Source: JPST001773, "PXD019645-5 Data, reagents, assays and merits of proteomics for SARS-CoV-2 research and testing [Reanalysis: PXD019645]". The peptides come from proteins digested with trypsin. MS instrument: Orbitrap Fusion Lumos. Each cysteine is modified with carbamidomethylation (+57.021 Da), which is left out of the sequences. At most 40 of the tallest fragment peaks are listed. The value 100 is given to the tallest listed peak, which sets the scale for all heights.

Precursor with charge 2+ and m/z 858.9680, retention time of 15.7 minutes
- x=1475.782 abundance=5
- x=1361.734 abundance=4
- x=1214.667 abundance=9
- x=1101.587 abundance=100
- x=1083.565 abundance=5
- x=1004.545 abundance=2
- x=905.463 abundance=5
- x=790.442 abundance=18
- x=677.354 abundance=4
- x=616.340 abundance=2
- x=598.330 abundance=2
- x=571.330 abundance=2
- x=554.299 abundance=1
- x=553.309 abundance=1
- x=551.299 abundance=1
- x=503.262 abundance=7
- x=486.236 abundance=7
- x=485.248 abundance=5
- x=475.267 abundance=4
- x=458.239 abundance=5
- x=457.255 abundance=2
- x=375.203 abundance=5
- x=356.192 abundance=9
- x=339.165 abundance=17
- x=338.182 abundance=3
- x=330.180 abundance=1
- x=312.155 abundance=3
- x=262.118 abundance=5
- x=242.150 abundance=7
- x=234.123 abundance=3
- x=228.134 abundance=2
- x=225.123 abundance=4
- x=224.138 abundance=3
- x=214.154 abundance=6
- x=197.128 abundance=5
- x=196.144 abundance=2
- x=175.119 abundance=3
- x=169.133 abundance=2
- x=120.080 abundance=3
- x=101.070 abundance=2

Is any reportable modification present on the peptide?
The answer is no.

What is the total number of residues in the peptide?
Its length is 16 residues.

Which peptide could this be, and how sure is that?
QLNFIPVDLGSLSSAR
Reliability: high, 99%
Close rivals: none in contention

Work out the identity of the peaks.
a1 101.070
immonium F 120.080
internal PV-CO 169.133
y1 175.119
internal PV 197.128
a2 214.154
b2-H2O 224.138
b2-NH3 225.123
internal LN 228.134
internal NF-CO 234.123
b2 242.150
internal NF 262.118
internal PVD 312.155
b3-H2O 338.182
b3-NH3 339.165
b3 356.192
internal LNF 375.203
a4 475.267
b4-H2O 485.248
b4-NH3 486.236
b4 503.262
y11^2 551.299
b5-H2O 598.330
b5 616.340
y7 677.354
y8 790.442
y9 905.463
y10 1004.545
y11-H2O 1083.565
y11 1101.587
y12 1214.667
y13 1361.734
y14 1475.782

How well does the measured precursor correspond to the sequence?
The calculated m/z comes out at 858.9676, for an error of +0.5 ppm.

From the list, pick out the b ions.
b2, b3, b4 and b5.

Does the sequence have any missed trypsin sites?
No missed sites.

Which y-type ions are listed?
y1, y7, y8, y9, y10, y11, y12, y13 and y14.